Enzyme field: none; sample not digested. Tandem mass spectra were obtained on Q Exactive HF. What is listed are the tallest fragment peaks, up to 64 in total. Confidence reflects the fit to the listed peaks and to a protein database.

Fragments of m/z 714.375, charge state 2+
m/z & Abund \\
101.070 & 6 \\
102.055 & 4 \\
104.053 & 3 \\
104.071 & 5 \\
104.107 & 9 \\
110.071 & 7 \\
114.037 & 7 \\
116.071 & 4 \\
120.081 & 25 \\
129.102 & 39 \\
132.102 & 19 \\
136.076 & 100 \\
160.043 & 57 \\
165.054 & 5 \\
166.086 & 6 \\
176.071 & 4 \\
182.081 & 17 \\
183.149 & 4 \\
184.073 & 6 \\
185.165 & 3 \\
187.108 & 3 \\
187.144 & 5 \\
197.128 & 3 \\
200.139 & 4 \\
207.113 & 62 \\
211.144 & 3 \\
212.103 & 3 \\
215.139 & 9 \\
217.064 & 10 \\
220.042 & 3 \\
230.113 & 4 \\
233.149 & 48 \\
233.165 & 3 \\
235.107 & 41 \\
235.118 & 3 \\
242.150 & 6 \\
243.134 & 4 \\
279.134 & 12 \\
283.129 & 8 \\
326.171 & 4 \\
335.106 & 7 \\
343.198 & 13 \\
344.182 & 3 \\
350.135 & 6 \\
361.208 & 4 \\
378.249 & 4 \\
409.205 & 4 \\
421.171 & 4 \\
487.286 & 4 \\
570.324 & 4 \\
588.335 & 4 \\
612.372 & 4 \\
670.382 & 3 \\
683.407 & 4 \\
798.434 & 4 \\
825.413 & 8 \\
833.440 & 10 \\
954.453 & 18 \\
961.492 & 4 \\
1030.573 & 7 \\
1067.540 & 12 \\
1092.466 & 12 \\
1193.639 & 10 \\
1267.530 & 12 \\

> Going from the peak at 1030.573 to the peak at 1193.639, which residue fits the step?
The distance between the peaks is 163.066, which fits the residue mass of tyrosine (Y), 163.063.

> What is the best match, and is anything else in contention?
YAYDAKIEIQTL (secure, 99%)

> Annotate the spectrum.
y1	132.102
y2	233.149
y3	361.208
y9	1030.573
y10	1193.639
b2	235.107
b7	825.413
b8	954.453
b9	1067.540
y2-H2O	215.139
y3-H2O	343.198
y3-NH3	344.182
a2	207.113
internal AK	200.139
internal QT-H2O	212.103
internal QT	230.113
internal IQ	242.150
internal IE	243.134
internal AYD	350.135
internal AYDA	421.171
imm(Q)	101.070
imm(E)	102.055
imm(Y)	136.076

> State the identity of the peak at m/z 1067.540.
The ion at m/z 1067.540 is b9, corresponding to the first 9 residues (YAYDAKIEI), charge 1+.

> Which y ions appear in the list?
y1, y2, y3, y9 and y10.